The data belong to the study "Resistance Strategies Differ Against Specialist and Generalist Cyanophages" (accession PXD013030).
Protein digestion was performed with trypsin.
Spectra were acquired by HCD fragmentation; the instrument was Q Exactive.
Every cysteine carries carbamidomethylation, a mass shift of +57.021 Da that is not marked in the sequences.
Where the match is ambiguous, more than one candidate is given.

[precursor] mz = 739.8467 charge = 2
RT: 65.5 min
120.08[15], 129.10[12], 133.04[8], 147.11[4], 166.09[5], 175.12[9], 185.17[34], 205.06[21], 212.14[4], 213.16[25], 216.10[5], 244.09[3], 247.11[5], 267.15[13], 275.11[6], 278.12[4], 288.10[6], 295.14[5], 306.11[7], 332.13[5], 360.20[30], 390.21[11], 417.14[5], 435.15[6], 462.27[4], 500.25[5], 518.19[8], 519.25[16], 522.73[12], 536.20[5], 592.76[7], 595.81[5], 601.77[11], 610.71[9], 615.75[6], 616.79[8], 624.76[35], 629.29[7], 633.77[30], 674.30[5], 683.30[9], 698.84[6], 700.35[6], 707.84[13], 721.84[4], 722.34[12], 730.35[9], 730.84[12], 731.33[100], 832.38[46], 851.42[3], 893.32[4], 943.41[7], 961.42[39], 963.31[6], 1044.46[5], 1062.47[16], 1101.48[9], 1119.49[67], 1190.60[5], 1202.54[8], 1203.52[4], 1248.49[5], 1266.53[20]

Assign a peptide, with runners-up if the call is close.
- LVM(ox)GTETPDEGSAR (near certain, 99%)

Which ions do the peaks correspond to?
175.12 -> y1; 185.17 -> a2; 205.06 -> int(M(ox)G); 213.16 -> b2; 216.10 -> int(GSA); 247.11 -> int(VM(ox)); 288.10 -> int(M(ox)GT-H2O); 306.11 -> int(M(ox)GT); 360.20 -> b3; 390.21 -> y4; 435.15 -> int(M(ox)GTE); 519.25 -> y5; 522.73 -> y10-H2O++; 601.77 -> y12-CH4SO++; 624.76 -> y12-H2O++; 629.29 -> b6-H2O; 633.77 -> y12++; 674.30 -> y13-H2O++; 683.30 -> y13++; 707.84 -> prec-CH4SO++; 730.35 -> b7-H2O; 730.84 -> prec-H2O++; 731.33 -> y7; 832.38 -> y8; 943.41 -> y9-H2O; 961.42 -> y9; 1044.46 -> y10-H2O; 1062.47 -> y10; 1101.48 -> y11-H2O; 1119.49 -> y11; 1266.53 -> y12

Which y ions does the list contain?
y1, y4, y5, y7, y8, y9, y10, y11, y12 and y13.

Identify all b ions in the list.
b2 and b3.

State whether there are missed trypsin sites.
None.

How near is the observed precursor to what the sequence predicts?
By calculation the m/z is 739.8432, which means an error of +4.7 ppm.